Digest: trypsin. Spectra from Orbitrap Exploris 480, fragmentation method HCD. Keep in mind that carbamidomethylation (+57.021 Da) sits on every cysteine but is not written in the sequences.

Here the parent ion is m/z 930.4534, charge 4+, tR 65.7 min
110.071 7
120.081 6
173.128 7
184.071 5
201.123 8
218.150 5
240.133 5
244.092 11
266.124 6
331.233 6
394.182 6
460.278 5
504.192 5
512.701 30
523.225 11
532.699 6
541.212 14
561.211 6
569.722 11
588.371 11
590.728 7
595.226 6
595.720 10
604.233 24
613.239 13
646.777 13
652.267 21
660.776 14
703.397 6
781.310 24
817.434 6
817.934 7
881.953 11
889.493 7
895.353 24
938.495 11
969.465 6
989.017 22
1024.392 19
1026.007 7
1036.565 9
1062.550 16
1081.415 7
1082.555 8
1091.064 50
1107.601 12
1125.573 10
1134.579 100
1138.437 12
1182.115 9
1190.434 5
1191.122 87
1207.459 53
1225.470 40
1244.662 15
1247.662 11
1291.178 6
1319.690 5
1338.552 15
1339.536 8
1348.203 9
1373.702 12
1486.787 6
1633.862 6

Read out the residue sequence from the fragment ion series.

Precursor at m/z 930.4534 and 4+, hence neutral mass 3717.784 Da.

The y-ion series, read from the C-terminus, with a start of 19.018 (water plus a proton):
y2 218.150: +199.132 = a gap that fits A + K (order open)
y3 331.233: +113.083 = L/I
y4 460.278: +129.045 = tentatively E
y5 588.371: +128.093 = K
y6 703.397: +115.026 = D
y ion 889.493: +186.096 = a gap that fits W, or S + V (order open)
y ion 1036.565: +147.072 = F
y ion 1107.601: +71.036 = A
y ion 1244.662: +137.061 = H
y ion 1373.702: +129.040 = E
y ion 1486.787: +113.085 = L/I
y ion 1633.862: +147.075 = F
What is left from the last y ion to MH+: 2084.93 = a gap (residues unknown)

b-ion ladder, read starting at the N-terminus, from a single proton (1.007):
b2 266.124: +265.117 = a gap that fits H + Q (order open)
b3 394.182: +128.058 = Q
b4 523.225: +129.043 = E
b5 652.267: +129.042 = E
b6 781.310: +129.043 = E
b7 895.353: +114.043 = N
b8 1024.392: +129.039 = E
b9 1081.415: +57.023 = G
b10 1138.437: +57.022 = G
b11 1225.470: +87.033 = S
b12 1338.552: +113.082 = L/I

The complement of y 1633.862 lies 747.39 from b 1338.552: a gap (residues unknown)

Partial sequence: [gap 265.117]QEEENEGGSL[gap 747.39]FLEHAF[gap 186.096]DK[gap 129.045]L[gap 199.132]. I and L are not distinguished.

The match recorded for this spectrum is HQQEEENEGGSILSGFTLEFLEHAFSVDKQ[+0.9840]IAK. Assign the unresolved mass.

265.117 = HQ (calculated 265.117)
747.39 = LSGFTLE (calculated 747.380)
186.096 = SV (calculated 186.100)
129.045 = Q[+0.9840] (calculated 129.043)
199.132 = AK (calculated 199.132)
Peptide mass: 3717.780 Da (calculated).

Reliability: 0.98
Annotation:
  110.071 Imm-H
  120.081 Imm-F
  201.123 y(2)-NH3
  218.150 y(2)
  244.092 internal EN
  266.124 b(2)
  331.233 y(3)
  394.182 b(3)
  460.278 y(4)
  504.192 b(8)-NH3++
  512.701 b(8)++
  523.225 b(4)
  532.699 b(9)-NH3++
  541.212 b(9)++
  561.211 b(10)-NH3++
  569.722 b(10)++
  588.371 y(5)
  604.233 b(11)-H2O++
  613.239 b(11)++
  652.267 b(5)
  660.776 b(12)-H2O++
  703.397 y(6)
  781.310 b(6)
  817.434 y(14)++
  817.934 y(14)++ isotope
  881.953 y(15)++
  889.493 y(8)
  895.353 b(7)
  938.495 y(16)++
  989.017 y(17)++
  1024.392 b(8)
  1036.565 y(9)
  1062.550 y(18)++
  1081.415 b(9)
  1082.555 y(19)-NH3++
  1091.064 y(19)++
  1107.601 y(10)
  1125.573 y(20)-H2O++
  1134.579 y(20)++
  1138.437 b(10)
  1182.115 y(21)-H2O++
  1191.122 y(21)++
  1207.459 b(11)-H2O
  1225.470 b(11)
  1244.662 y(11)
  1247.662 y(22)++
  1291.178 y(23)++
  1319.690 y(24)++
  1338.552 b(12)
  1348.203 y(25)++
  1373.702 y(12)
  1486.787 y(13)
  1633.862 y(14)